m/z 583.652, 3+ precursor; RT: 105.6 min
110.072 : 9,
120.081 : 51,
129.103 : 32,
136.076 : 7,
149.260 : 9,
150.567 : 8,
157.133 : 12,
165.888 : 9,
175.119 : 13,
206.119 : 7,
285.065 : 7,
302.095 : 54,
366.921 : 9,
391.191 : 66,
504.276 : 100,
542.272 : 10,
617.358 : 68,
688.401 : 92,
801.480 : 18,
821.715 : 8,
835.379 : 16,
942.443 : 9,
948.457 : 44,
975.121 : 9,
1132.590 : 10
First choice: VDFTKDEILALLSER
Estimated confidence: confident
Calculated monoisotopic mass: 1747.9356 Da
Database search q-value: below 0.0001
Protein match: Kinesin-like protein KIN-14C (KIN14C, Q07970)
Position in protein: 66-80
Order not shown by the fragments: V1-E7, S13-E14
Assigned peaks: F immonium (120.081); y1 (175.119); y3 (391.191); y4 (504.276); y5 (617.358); y6 (688.401); y7 (801.480); b7 (835.379); b8 (948.457); b10 (1132.590)

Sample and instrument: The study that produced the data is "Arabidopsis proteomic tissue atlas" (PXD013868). The sample was sourced from Arabidopsis thaliana. Recorded for this sample: strain: Columbia-0; genotype: wild type. Digestion protease: trypsin. Instrument used: Q Exactive HF. Fragmentation used: HCD.